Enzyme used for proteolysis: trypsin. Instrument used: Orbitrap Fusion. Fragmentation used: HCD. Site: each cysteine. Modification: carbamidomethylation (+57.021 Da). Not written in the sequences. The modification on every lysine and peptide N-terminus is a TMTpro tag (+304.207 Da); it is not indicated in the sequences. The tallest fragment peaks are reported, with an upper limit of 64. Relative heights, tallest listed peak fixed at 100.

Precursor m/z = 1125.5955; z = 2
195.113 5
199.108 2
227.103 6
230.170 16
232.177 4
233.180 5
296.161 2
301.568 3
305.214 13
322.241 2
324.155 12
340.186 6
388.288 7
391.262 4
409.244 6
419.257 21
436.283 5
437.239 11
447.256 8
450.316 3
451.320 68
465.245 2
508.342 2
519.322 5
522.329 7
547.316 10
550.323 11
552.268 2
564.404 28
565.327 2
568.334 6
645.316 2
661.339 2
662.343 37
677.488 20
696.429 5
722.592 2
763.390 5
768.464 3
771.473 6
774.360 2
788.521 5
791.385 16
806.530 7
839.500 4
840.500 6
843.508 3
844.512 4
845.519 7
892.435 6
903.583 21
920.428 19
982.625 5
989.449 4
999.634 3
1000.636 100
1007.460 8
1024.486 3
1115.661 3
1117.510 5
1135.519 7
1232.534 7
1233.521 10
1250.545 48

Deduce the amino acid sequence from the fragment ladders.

Precursor m/z = 1125.5955, charge = 2+, neutral mass = 2249.176 Da.

y ladder, starting at 19.018 for water plus a proton, read from the C-terminus:
y1 451.320: +432.302 = K(+304.21)
y2 564.404: +113.084 = L/I
y3 677.488: +113.084 = L/I
y4 806.530: +129.042 = E
y5 903.583: +97.053 = P
y6 1000.636: +97.053 = P
y7 1115.661: +115.025 = D
How far from the last y ion to MH+? 1134.52 = an unassigned stretch

Beginning at a proton (1.007), read the b ions from the N-terminus:
b1 419.257: +418.250 = N with the terminal +304.21
b2 547.316: +128.059 = Q
b3 662.343: +115.027 = D
b4 791.385: +129.042 = E
b5 920.428: +129.043 = E
b6 1007.460: +87.032 = S
b7 1135.519: +128.059 = Q
b8 1250.545: +115.026 = D

For the matched peptide, NQDEESQDPPELLK, the calculated mass is 2249.167 Da. These steps cannot tell L from I.

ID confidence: 0.99
Fragment matches:
- 451.32: y1
- 564.40: y2
- 677.49: y3
- 806.53: y4
- 903.58: y5
- 1000.64: y6
- 1115.66: y7
- 419.26: b1
- 547.32: b2
- 662.34: b3
- 791.39: b4
- 920.43: b5
- 1007.46: b6
- 1135.52: b7
- 1250.55: b8
- 788.52: y4-H2O
- 982.63: y6-H2O
- 645.32: b3-NH3
- 774.36: b4-NH3
- 989.45: b6-H2O
- 1117.51: b7-H2O
- 1232.53: b8-H2O
- 1233.52: b8-NH3
- 391.26: a1
- 519.32: a2
- 763.39: a4
- 892.44: a5
- 195.11: int PP
- 199.11: int PE-CO
- 227.10: int PE
- 324.16: int PPE
- 340.19: int PEL
- 437.24: int PPEL
- 550.32: int PPELL
- 305.21: cleaved tag